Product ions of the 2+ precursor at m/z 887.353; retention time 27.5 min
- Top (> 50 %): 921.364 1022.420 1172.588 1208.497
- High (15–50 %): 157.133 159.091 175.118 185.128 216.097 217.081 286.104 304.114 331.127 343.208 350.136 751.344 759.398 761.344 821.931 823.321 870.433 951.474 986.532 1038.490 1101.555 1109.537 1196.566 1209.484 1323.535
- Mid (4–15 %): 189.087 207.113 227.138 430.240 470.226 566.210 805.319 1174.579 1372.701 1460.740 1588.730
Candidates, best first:
- TDSFDWTC(cam)SDESPAR | 99%
PTMs: carbamidomethylation on C8
Calculated monoisotopic mass: 1772.6948 Da
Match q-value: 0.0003
Observed mass: 1772.691 Da
Residues the ladder does not order: T1-D2, S9-E11, P13-A14
Peaks accounted for: {"159.091": "immonium W", "175.118": "y1", "189.087": "a2", "217.081": "b2", "286.104": "b3-H2O", "304.114": "b3", "343.208": "y3", "350.136": "DSF internal", "430.240": "y4", "566.210": "b5", "761.344": "y7", "921.364": "y8", "1022.420": "y9", "1208.497": "y10", "1323.535": "y11"}

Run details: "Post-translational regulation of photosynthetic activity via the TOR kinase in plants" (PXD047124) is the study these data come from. Sample source (organism): Nicotiana benthamiana. Experimental condition: material: leaf; treatment: biotin labelling; time: 2 h; extract: streptavidin enrichment of biotinylated proteins. The protein sample was treated with trypsin for digestion. The instrument was Q Exactive, and the fragmentation method was HCD.